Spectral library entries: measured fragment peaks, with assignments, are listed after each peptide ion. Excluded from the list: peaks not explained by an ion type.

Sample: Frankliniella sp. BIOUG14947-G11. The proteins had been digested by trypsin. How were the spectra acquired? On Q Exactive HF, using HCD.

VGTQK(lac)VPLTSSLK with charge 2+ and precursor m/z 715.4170
  129.1027;33 (a2)
  157.0967;49 (b2)
  212.1020;39 (internal TQ-H2O)
  230.1134;46 (internal TQ)
  240.1337;28 (b3-H2O)
  258.1450;35 (b3)
  287.1331;28 (internal GTQ)
  312.1921;31 (internal PLT)
  347.2276;30 (y3)
  368.1918;67 (b4-H2O)
  386.2029;41 (b4)
  430.2294;48 (internal TQK(lac))
  434.2608;44 (y4)
  487.2499;46 (internal GTQK(lac))
  535.3078;50 (y5)
  568.3082;76 (b5-H2O)
  577.8419;61 (y10-H2O 2+)
  586.3182;109 (b5)
  628.3658;94 (y11-H2O 2+)
  656.8760;60 (y12-H2O 2+)
  667.3727;69 (b6-H2O)
  685.3882;65 (b6)
  706.4099;138 (precursor-H2O 2+)
  727.4380;28 (y7-H2O)
  745.4441;999 (y7)
  844.5121;390 (y8)
  1044.6262;267 (y9)
  1172.6876;55 (y10)
Estimated confidence: 90%

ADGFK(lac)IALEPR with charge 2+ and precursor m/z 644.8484
  120.0807;291 (imm(F))
  159.0767;86 (a2)
  175.1187;124 (y1)
  187.0713;101 (b2)
  244.0925;117 (b3)
  272.1713;648 (y2)
  286.2119;220 (internal K(lac)I-CO)
  314.2076;124 (internal K(lac)I)
  320.1242;44 (internal DGF)
  348.1913;37 (internal FK(lac))
  373.1499;66 (b4-H2O)
  401.2136;177 (y3)
  405.2116;202 (internal GFK(lac))
  449.7698;62 (y7 2+)
  514.2986;216 (y4)
  520.2390;46 (internal DGFK(lac))
  563.2839;49 (a5)
  573.2679;111 (b5-H2O)
  585.3344;888 (y5)
  591.2764;95 (b5)
  676.3692;39 (a6)
  686.3479;48 (b6-H2O)
  698.4193;999 (y6)
  704.3629;59 (b6)
  898.5338;557 (y7)
  1045.6022;56 (y8)
  1102.6158;102 (y9)
Estimated confidence: 90%